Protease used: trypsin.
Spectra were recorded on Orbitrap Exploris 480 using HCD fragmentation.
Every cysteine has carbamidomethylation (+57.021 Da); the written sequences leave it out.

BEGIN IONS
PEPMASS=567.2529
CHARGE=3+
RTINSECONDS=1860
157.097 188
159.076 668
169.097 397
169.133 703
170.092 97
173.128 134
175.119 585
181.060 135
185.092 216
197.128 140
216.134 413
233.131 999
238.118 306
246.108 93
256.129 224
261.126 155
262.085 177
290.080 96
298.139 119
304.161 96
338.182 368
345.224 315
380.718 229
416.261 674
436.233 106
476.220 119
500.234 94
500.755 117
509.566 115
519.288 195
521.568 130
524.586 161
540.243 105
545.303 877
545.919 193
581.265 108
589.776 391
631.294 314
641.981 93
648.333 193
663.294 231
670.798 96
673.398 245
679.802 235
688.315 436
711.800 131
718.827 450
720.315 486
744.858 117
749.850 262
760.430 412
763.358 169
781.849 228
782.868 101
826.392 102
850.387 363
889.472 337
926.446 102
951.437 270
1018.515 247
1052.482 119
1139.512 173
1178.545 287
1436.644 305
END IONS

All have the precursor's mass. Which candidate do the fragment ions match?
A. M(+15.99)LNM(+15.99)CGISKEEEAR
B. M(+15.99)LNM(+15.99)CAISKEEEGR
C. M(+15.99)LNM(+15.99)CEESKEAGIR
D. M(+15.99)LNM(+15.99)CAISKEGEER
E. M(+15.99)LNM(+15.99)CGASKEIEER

Option C, M(+15.99)LNM(+15.99)CEESKEAGIR. Matched ions (b and y): 7 for A, 7 for B, 14 for C, 8 for D and 8 for E.

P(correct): 0.99
Peak labels: 175.12 y1; 197.13 b2-CH4SO; 216.13 int SK; 233.13 a2; 261.13 b2; 262.09 int NM(+15.99); 290.08 int CE; 345.22 y3; 380.72 y7++; 416.26 y4; 436.23 y8-H2O++; 500.76 y9-H2O++; 545.30 y5; 545.92 prec-CH4SO+++; 581.27 y10-NH3++; 589.78 y10++; 631.29 y11-CH4SO++; 663.29 y11++; 673.40 y6; 688.32 y12-CH4SO++; 711.80 y12-NH3++; 720.32 y12++; 760.43 y7; 889.47 y8; 1018.52 y9; 1178.55 y10